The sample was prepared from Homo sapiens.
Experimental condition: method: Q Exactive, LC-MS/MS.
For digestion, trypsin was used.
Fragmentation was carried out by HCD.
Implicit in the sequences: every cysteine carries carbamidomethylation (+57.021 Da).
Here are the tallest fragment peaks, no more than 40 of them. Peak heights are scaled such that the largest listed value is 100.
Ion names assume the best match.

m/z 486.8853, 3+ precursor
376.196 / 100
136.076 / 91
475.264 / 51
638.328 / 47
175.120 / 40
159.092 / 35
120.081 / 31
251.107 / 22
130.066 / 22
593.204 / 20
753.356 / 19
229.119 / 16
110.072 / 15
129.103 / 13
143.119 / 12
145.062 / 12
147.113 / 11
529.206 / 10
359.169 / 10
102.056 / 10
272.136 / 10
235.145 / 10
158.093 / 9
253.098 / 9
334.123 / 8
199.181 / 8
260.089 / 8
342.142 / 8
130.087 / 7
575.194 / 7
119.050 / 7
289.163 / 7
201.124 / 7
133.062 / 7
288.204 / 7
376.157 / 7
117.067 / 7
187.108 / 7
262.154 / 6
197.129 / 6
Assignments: 175.120 is y_1; 289.163 is y_2; 376.196 is y_3; 475.264 is y_4; 638.328 is y_5; 753.356 is y_6; 145.062 is b_2; 260.089 is b_3; 593.204 is b_5; 158.093 is y_1-17; 272.136 is y_2-17; 359.169 is y_3-17; 529.206 is b_5-64; 575.194 is b_5-18; 117.067 is a_2; 187.108 is int VS; 201.124 is int ID-28; 229.119 is int ID; 334.123 is int WM[+15.9949]; 376.157 is int M[+15.9949]ID; 136.076 is Imm-Y; 159.092 is Imm-W
Possible sequences:
1. SGDWM[+15.9949]IDYVSNR 99%
Modifications: oxidation on M5
Error: +6.5 ppm
Intensity explained: 72%
Bonds covered: 9 of 11
Protein match: Glycogen debranching enzyme (AGL, P35573)
Position in protein: 962-973
Organism: Homo sapiens
Observed mass: 1457.634 Da
Residues whose order the peaks leave open: S1-G2, W4-M5